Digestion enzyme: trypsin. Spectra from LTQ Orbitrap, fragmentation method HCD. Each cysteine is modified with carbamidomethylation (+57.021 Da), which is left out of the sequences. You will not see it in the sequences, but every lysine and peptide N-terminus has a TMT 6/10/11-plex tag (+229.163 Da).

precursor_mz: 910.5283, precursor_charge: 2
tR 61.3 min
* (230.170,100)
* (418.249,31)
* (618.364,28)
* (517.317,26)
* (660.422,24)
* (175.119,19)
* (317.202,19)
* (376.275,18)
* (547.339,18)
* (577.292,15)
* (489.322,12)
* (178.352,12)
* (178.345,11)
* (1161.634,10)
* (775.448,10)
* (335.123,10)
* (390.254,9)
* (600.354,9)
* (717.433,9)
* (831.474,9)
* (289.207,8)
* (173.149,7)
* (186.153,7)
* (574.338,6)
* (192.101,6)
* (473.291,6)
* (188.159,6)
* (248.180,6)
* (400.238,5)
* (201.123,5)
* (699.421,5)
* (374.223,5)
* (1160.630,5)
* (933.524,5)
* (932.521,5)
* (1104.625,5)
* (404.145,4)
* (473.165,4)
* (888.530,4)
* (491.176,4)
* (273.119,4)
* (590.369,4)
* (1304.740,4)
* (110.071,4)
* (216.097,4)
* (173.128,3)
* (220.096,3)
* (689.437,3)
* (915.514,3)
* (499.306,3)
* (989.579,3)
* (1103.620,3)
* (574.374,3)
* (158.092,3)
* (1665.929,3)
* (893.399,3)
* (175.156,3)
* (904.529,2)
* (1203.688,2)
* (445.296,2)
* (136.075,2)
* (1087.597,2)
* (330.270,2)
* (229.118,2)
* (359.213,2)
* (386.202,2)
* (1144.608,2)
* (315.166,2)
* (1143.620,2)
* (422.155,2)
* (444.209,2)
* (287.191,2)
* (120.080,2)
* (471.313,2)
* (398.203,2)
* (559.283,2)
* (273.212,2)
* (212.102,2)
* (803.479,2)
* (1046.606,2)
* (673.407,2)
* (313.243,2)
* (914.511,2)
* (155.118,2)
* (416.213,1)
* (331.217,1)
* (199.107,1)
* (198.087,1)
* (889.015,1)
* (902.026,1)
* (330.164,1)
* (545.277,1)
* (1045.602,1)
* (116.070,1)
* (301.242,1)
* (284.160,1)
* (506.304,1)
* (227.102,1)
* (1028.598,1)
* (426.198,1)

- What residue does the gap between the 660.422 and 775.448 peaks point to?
  Spacing 115.026 -> aspartate (D), residue mass 115.027.

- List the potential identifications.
  STVTVNTIDLGNK
Certainty: high

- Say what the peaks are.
  173.128 internal-TV-CO, 198.087 internal-NT-H2O, 201.123 internal-TV, 216.097 internal-NT, 229.118 internal-ID, 230.170 cleaved tag, 289.207 a1, 315.166 internal-TVN, 317.202 b1, 330.164 internal-TID, 376.275 y1, 390.254 a2, 400.238 b2-H2O, 416.213 internal-TVNT, 418.249 b2, 444.209 internal-NTID, 473.291 y2-NH3, 489.322 a3, 499.306 b3-H2O, 517.317 b3, 547.339 y3, 590.369 a4, 600.354 b4-H2O, 618.364 b4, 660.422 y4, 689.437 a5, 699.421 b5-H2O, 717.433 b5, 775.448 y5, 803.479 a6, 831.474 b6, 888.530 y6, 904.529 a7, 914.511 b7-H2O, 932.521 b7, 933.524 b7 M+1, 989.579 y7, 1045.602 b8, 1046.606 b8 M+1, 1103.620 y8, 1160.630 b9

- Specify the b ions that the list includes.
  b1, b2, b3, b4, b5, b6, b7, b8 and b9.